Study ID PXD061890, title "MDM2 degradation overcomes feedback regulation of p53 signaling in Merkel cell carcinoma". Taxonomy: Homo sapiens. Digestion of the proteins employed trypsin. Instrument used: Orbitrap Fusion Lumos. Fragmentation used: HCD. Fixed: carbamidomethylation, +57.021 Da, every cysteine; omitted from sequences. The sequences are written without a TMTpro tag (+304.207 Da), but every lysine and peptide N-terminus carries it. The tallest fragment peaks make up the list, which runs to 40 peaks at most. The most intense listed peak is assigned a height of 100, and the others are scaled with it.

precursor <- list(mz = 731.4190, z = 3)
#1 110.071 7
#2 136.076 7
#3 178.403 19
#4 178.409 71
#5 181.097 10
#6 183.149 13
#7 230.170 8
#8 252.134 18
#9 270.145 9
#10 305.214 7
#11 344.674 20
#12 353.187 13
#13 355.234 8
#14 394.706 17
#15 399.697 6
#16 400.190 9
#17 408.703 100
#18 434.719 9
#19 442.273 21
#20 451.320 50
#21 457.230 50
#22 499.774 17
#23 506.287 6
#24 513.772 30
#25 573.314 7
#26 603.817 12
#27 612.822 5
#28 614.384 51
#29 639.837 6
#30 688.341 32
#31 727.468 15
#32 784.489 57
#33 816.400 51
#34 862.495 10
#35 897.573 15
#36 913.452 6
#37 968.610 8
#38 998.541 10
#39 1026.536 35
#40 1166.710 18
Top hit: HMDQPLPTAIGLYK
Reliability: 0.99
Not ruled out: none close
Chemical formula: C88[13C]14H164N20[15N]4O26S
Calculated monoisotopic mass: 2191.2320 Da
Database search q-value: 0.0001
Protein match: DNA repair protein complementing XP-C cells (XPC, Q01831)
Position in protein: 629-642
Organism: Homo sapiens
Measured neutral mass: 2191.235 Da
Stretches of unproven order: P7-T8
Fragment annotation: 451.320 y1; 614.384 y2; 727.468 y3; 784.489 y4; 897.573 y5; 968.610 y6; 1166.710 y8; 442.273 b1; 573.314 b2; 688.341 b3; 344.674 b3 2+; 816.400 b4; 408.703 b4 2+; 913.452 b5; 457.230 b5 2+; 1026.536 b6; 513.772 b6 2+; 612.822 b8 2+; 399.697 b4-H2O 2+; 400.190 b4-NH3 2+; 603.817 b8-H2O 2+; 998.541 a6; 252.134 internal PTA-H2O; 270.145 internal PTA; 355.234 internal AIGL; 110.071 imm. H; 136.076 imm. Y; 305.214 cleaved tag